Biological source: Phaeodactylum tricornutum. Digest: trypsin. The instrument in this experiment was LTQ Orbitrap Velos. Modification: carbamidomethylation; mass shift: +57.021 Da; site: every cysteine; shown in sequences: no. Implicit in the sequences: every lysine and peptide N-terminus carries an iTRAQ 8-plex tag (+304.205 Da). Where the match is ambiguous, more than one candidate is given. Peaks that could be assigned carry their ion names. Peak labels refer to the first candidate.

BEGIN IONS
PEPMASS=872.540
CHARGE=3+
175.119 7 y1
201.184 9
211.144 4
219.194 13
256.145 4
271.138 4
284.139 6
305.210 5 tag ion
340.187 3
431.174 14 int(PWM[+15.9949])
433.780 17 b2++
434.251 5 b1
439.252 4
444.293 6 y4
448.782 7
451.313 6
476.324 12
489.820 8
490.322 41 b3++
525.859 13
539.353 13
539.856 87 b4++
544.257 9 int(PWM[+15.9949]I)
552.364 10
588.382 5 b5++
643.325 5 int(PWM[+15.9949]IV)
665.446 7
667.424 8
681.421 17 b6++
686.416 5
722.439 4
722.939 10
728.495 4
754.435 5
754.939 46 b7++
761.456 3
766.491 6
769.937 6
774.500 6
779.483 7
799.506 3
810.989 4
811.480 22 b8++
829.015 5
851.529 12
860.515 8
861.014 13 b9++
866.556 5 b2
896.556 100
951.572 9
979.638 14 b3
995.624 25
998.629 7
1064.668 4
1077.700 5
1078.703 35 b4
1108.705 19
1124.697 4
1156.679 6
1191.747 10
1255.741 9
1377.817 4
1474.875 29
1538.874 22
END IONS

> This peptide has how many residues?
The peptide has 17 residues.

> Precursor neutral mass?
First m/z − 1.00728, then × 3: 2614.598 Da.

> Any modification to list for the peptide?
Affirmative: oxidation on M7.

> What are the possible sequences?
EKIVPWM[+15.9949]IVPLIQGVLR 0.99

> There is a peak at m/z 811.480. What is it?
Identity of m/z 811.480: b8++ - the first 8 residues (EKIVPWMI), charge 2+.